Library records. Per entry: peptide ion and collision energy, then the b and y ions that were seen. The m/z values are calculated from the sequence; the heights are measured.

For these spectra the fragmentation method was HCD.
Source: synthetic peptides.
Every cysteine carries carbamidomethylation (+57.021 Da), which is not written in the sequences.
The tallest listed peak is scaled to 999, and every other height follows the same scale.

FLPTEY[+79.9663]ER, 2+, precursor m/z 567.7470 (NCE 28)
175.119 50 y1
261.160 60 b2
437.671 999 y6(2+)
494.213 10 y7(2+)
547.191 30 y3
676.234 70 y4
777.281 140 y5
874.334 470 y6
987.418 10 y7

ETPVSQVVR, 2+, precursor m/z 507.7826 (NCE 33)
175.119 80 y1
231.098 60 b2
274.187 40 y2
373.256 60 y3
392.737 529 y7(2+)
443.261 20 y8(2+)
501.314 100 y4
588.346 999 y5
687.415 320 y6
784.468 639 y7

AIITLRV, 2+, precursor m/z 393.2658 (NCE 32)
185.128 160 b2
274.187 20 y2
387.271 120 y3
488.319 599 y4
601.403 999 y5
714.487 20 y6

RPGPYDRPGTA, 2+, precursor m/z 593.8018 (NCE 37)
191.103 150 y2
248.124 30 y3
254.161 380 b2
311.183 60 b3
345.177 270 y4
421.717 480 b7(2+)
438.714 100 y8(2+)
467.225 30 y9(2+)
498.754 60 b9(2+)
501.278 689 y5
515.751 250 y10(2+)
549.278 210 b10(2+)
571.299 130 b5
616.305 80 y6
686.326 759 b6
779.368 80 y7
842.427 50 b7
876.421 200 y8
933.442 509 y9
1030.495 999 y10

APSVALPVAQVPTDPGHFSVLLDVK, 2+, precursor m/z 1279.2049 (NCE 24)
246.181 80 y2
355.198 100 b4
361.208 90 y3
426.235 150 b5
474.292 70 y4
539.319 669 b6
587.376 130 y5
636.372 40 b7
735.440 190 b8
773.477 60 y7
806.477 180 b9
920.545 60 y8
934.536 230 b10
1010.049 480 y19(2+)
1033.604 839 b11
1042.562 20 b21(2+)
1066.591 180 y20(2+)
1102.110 90 y21(2+)
1151.644 30 y22(2+)
1156.618 370 b23(2+)
1195.160 130 y23(2+)
1206.152 140 b24(2+)
1211.678 999 y11
1231.704 30 b13
1326.705 30 y12
1346.731 559 b14
1427.753 30 y13
1524.806 919 y14
1623.874 140 y15
1637.865 40 b17
1751.933 70 y16
1822.970 110 y17
1922.038 20 y18
1971.033 20 b20

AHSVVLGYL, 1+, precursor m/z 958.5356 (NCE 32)
209.103 659 b2
296.135 659 b3
395.204 719 b4
494.272 999 b5
607.356 380 b6
664.378 260 b7
827.441 230 b8

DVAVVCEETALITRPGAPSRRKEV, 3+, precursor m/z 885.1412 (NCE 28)
215.103 424 b2
286.140 923 b3
385.208 545 b4
484.277 91 b5
548.815 91 y10(2+)
677.389 45 y12(2+)
733.931 76 y13(2+)
825.992 106 y15(2+)
856.438 76 b16(2+)
876.516 151 y16(2+)
941.037 197 y17(2+)
1005.558 182 y18(2+)
1085.573 954 y19(2+)
1135.108 999 y20(2+)
1184.642 242 y21(2+)
1220.161 136 y22(2+)

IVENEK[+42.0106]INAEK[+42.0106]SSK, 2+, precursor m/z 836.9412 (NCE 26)
147.113 60 y1
213.160 390 b2
321.177 240 y3
491.282 100 y4
585.288 100 b5
620.325 100 y5
691.362 240 y6
730.865 230 y12(2+)
755.393 90 b6
805.405 999 y7
918.489 629 y8
1088.595 460 y9
1217.637 230 y10
1331.680 290 y11
1460.723 220 y12

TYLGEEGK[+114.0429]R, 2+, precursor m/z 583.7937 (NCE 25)
175.119 60 y1
265.118 719 b2
366.685 20 y5(2+)
378.202 140 b3
435.224 40 b4
451.738 519 y7(2+)
474.278 150 y3
533.270 80 y8(2+)
564.266 30 b5
603.321 190 y4
693.309 30 b6
732.363 120 y5
789.385 999 y6
902.469 859 y7
992.468 30 b8
1065.532 20 y8

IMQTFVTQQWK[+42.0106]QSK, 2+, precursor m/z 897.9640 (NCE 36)
147.113 170 y1
234.145 330 y2
245.132 380 b2
362.203 450 y3
373.190 280 b3
474.238 130 b4
532.309 999 y4
718.388 869 y5
846.447 360 y6
974.505 190 y7
1075.553 919 y8
1174.621 450 y9
1321.690 250 y10
1422.738 150 y11

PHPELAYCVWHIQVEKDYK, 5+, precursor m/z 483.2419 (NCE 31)
147.113 140 y1
231.111 80 b4(2+)
235.119 999 b2
287.653 30 b5(2+)
310.176 599 y2
323.171 10 b6(2+)
332.172 50 b3
425.203 90 y3
461.214 559 b4
511.779 30 y8(2+)
535.601 30 y12(3+)
553.298 100 y4
574.298 340 b5
580.309 230 y9(2+)
589.956 40 y13(3+)
645.336 210 b6
673.349 250 y10(2+)
682.341 100 y5
722.883 200 y11(2+)
781.409 110 y6
802.898 310 y12(2+)
808.399 40 b7
884.430 30 y13(2+)
909.468 110 y7
1022.552 140 y8
1159.611 60 y9
1345.690 10 y10

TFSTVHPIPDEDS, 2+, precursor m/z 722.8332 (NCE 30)
106.050 180 y1
221.077 450 y2
249.123 599 b2
336.155 60 b3
350.119 50 y3
562.199 999 y5
673.330 390 b6
770.383 180 b7
772.336 200 y7
883.467 829 b8
909.395 90 y8
1008.463 60 y9
1095.547 150 b10
1109.511 100 y10
1196.543 639 y11
1224.589 240 b11
1339.616 60 b12